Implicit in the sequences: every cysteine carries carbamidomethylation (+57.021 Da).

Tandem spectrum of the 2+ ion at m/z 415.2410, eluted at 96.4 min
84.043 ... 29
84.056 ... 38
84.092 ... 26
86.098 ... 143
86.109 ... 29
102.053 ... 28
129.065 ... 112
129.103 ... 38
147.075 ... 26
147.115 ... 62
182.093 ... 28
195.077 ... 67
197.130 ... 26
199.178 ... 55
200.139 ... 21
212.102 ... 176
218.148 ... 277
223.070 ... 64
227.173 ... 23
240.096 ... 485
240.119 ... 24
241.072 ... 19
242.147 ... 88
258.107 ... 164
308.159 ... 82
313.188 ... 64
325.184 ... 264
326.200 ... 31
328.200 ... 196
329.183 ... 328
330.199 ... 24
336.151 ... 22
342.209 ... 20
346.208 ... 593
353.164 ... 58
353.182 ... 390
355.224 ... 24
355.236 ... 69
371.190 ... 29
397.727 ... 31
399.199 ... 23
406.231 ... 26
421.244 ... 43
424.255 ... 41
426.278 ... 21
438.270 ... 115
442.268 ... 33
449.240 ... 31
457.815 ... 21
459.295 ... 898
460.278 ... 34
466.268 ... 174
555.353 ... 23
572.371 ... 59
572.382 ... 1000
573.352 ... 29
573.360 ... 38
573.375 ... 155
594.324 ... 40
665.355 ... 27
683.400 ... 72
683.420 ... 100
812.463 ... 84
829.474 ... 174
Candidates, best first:
* EQIIQAK | good, 85%
* EQILQAK | speculative, 10%
Molecular formula: C36H64N10O12
Precursor error: -3.7 ppm
Matched intensity: 73%
Backbone bonds with an ion: 5 of 6
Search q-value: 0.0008
Observed mass: 828.467 Da
Fragment matches (top candidate):
147.12: y1 +K
218.15: y2 +A
346.21: y3 +Q
459.30: y4 +I
572.38: y5 +I
258.11: b2 +EQ
371.19: b3 +I
129.10: y1-H2O
200.14: y2-H2O
328.20: y3-H2O
329.18: y3-NH3
442.27: y4-NH3
555.35: y5-NH3
683.40: y6-NH3
342.21: y6-NH3++
240.10: b2-H2O
353.18: b3-H2O
466.27: b4-H2O
594.32: b5-H2O
665.36: b6-H2O
102.05: a1
406.23: parent-H2O++
829.47: parent
242.15: int. QI
313.19: int. IQA
355.24: int. QII
84.04: E-H2O immonium
86.10: L/I immonium

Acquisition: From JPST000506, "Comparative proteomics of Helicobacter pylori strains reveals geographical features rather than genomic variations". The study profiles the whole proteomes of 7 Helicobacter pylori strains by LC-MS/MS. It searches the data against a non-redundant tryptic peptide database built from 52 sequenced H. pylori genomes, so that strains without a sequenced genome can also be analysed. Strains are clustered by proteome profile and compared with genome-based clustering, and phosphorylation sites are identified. The proteins had been digested by trypsin.